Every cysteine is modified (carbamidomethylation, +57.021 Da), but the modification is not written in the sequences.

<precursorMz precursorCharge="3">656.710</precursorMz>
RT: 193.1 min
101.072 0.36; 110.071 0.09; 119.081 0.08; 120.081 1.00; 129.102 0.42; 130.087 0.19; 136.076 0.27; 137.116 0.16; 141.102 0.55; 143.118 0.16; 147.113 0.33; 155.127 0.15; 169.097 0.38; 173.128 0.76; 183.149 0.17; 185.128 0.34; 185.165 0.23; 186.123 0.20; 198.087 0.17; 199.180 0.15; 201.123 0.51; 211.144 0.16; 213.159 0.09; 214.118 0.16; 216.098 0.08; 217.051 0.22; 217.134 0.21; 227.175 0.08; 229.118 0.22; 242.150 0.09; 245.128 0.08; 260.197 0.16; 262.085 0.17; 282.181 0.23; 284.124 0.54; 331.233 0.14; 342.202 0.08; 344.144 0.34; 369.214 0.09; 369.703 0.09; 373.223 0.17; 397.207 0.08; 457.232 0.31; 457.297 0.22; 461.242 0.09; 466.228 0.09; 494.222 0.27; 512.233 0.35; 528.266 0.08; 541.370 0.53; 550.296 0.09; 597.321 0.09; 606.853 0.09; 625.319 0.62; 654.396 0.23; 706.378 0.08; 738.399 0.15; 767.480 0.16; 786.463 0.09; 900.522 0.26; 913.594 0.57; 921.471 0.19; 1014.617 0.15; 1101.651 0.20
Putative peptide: PADLDLIQ(+0.98)STPFKPLALK, 0.85 or PADLDLIQSTPFKPLALK at M+1, 0.15
PTMs: deamidation on Q8 | Cleavages seen: 12 of 17 | Source protein: Mitochondrial fission factor (MFF, Q9GZY8) | Location: 97-114 | Observed mass: 1967.108 Da | Order taken from the database: P1-A2, S9-T10, P11-K13, P14-L15
Peak labels (best match):
120.08 Imm-F
625.32 b6
913.59 y8
141.10 a2
284.12 b3
541.37 y5
201.12 int(DL-CO)
129.10 y1-H2O
169.10 b2
512.23 b5
344.14 int(DLD)
185.13 int(LA)
147.11 y1
457.23 int(DLDL)
494.22 b5-H2O
900.52 y16++
654.40 int(PFKPLA)
282.18 int(PLA)
457.30 y8++
229.12 int(DL)
217.13 int(PF-CO)
1101.65 y10
130.09 y1-NH3
373.22 int(PFK)
183.15 int(PL-CO)
260.20 y2
211.14 int(PL)
738.40 b7
199.18 int(LI-CO)
331.23 y3
597.32 a6
606.85 y11-H2O++
786.46 y14++
369.21 a4
397.21 b4
227.18 int(LI)
245.13 int(PF)
342.20 int(LDL)

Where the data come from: Sample source (organism): Homo sapiens. The sample: material: formalin-fixed paraffin-embedded tumor tissue; clinical group: diffuse large B-cell lymphoma; mixed: patient tumor and super-SILAC cell line standard; extract: tryptic peptides, strong anion exchange fractionation. Digest: trypsin. The spectra were recorded with HCD fragmentation.